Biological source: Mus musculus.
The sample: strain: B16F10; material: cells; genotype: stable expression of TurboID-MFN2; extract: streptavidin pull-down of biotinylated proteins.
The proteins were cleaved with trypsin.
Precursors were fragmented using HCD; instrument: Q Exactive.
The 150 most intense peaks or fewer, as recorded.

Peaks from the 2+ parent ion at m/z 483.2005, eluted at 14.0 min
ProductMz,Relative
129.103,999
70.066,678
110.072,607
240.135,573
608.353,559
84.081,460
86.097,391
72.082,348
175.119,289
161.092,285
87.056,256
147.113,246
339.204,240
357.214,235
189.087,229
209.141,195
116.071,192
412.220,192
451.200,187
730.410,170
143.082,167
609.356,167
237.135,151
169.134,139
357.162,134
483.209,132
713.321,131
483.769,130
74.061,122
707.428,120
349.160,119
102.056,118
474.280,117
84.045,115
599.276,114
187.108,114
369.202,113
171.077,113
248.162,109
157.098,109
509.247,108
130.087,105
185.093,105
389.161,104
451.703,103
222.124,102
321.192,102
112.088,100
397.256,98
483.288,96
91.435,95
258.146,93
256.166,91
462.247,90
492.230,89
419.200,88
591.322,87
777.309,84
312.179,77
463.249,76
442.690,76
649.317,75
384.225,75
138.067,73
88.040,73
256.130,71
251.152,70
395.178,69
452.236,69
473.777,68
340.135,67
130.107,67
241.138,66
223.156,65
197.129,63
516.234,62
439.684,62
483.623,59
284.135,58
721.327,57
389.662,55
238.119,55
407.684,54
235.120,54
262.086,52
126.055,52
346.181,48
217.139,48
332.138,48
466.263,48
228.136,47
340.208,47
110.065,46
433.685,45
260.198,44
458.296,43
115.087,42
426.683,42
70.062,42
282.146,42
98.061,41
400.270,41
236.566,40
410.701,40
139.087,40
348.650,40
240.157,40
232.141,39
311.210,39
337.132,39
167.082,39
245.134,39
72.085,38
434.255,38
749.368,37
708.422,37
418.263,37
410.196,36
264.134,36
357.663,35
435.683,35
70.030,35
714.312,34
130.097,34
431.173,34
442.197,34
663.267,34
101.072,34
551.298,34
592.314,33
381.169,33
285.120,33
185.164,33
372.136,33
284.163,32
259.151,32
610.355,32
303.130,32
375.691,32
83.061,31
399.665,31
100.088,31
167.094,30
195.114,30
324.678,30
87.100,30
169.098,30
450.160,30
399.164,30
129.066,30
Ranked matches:
* STNM[+15.9949]M[+15.9949]GHR (99%)
Chemical formula: C35H60N14O14S2; Monoisotopic mass: 964.3855 Da; Mass error: +1.0 ppm; Matched intensity: 22%; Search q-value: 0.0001; Species: Mus musculus; Neutral mass: 964.386 Da
Peak assignments: 175.119 [y_1+] | 312.179 [y_2+] | 369.202 [y_3+] | 516.234 [y_4+] | 663.267 [y_5+] | 332.138 [y_5++] | 777.309 [y_6+] | 389.161 [y_6++] | 439.684 [y_7++] | 189.087 [b_2+] | 303.130 [b_3+] | 452.236 [y_4-CH4SO+] | 599.276 [y_5-CH4SO+] | 357.162 [y_6-CH4SO++] | 407.684 [y_7-CH4SO++] | 431.173 [y_7-NH3++] | 171.077 [b_2-H2O+] | 285.120 [b_3-H2O+] | 161.092 [a_2+] | 451.200 [parent-CH4SO++] | 74.061 [imm(T)] | 87.056 [imm(N)] | 110.072 [imm(H)] | 112.088 [imm(R-NH3)] | 357.663 [y_6-CH4SO++ M+1] | 389.662 [y_6++ M+1] | 451.703 [parent-CH4SO++ M+1]